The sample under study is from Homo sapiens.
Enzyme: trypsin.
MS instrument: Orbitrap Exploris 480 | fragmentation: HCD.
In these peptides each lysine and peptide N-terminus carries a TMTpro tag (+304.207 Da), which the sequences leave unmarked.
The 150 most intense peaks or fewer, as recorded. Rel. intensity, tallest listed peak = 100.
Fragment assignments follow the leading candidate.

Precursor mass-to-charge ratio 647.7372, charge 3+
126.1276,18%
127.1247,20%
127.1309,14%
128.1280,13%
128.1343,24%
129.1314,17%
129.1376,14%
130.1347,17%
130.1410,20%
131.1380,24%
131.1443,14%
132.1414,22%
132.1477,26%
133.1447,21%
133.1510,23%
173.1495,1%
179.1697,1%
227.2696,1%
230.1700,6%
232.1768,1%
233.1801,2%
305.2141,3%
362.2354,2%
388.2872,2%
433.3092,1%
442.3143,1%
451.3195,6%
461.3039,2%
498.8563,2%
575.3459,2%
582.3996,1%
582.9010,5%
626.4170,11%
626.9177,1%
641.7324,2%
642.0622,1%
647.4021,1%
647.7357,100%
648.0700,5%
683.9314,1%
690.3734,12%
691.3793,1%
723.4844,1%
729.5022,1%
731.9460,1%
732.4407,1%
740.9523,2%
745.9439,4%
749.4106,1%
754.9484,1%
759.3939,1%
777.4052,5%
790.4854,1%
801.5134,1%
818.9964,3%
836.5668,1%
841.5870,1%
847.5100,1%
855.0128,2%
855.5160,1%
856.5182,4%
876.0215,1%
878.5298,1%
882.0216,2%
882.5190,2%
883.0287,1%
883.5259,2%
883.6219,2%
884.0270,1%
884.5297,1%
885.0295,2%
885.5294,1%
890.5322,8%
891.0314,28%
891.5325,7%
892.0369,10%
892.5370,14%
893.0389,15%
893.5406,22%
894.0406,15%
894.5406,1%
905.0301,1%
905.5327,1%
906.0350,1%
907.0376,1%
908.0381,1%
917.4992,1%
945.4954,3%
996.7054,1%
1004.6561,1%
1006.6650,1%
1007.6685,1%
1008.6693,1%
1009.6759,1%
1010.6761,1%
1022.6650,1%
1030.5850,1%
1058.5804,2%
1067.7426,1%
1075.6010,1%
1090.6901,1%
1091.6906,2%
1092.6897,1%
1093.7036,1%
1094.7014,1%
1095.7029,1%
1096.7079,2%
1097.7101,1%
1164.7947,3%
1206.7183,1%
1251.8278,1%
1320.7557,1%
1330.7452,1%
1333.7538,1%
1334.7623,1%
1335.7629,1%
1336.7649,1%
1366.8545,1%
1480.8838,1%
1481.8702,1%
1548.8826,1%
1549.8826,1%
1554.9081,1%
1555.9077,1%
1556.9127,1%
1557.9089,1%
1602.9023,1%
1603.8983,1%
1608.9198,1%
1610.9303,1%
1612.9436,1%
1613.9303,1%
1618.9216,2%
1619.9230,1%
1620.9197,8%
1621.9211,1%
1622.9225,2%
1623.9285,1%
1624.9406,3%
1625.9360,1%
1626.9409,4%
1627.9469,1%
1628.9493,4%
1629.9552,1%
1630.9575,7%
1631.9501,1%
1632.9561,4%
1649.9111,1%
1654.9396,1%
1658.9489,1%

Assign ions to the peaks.
126.13: reporter
127.12: reporter
127.13: reporter
128.13: reporter
128.13: reporter
129.13: reporter
129.14: reporter
130.13: reporter
130.14: reporter
131.14: reporter
131.14: reporter
132.14: reporter
132.15: reporter
133.14: reporter
133.15: reporter
305.21: intact tag
362.24: b1
433.31: a2
442.31: y2++
451.32: y1
461.30: b2
498.86: y3++
575.35: b3
582.90: y5++
626.42: y6++
626.92: y6++ isotope
641.73: precursor-H2O+++
642.06: precursor-H2O+++ isotope
647.74: precursor+++
648.07: precursor+++ isotope
683.93: y7++
690.37: b4
691.38: b4 isotope
731.95: y8-H2O++
740.95: y8++
745.94: b9++
749.41: a5
759.39: b5-H2O
777.41: b5
790.49: y9++
883.62: y2
917.50: a7
945.50: b7
996.71: y3
1030.59: a8
1058.58: b8
1067.74: y4
1164.79: y5
1251.83: y6
1366.85: y7
1480.88: y8

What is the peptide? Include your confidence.
GVNDSPALKK - firm

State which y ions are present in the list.
y1, y2, y3, y4, y5, y6, y7, y8 and y9.

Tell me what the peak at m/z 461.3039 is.
m/z 461.3039: b2, the first 2 residues (GV), charge 1+.

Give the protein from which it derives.
Sodium/potassium-transporting ATPase subunit alpha-1 (ATP1A1, P05023), residues 718 to 727; it is shared, with other genes numbering 5.

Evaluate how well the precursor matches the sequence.
m/z calculated: 647.7365. Resulting error: +1.1 ppm.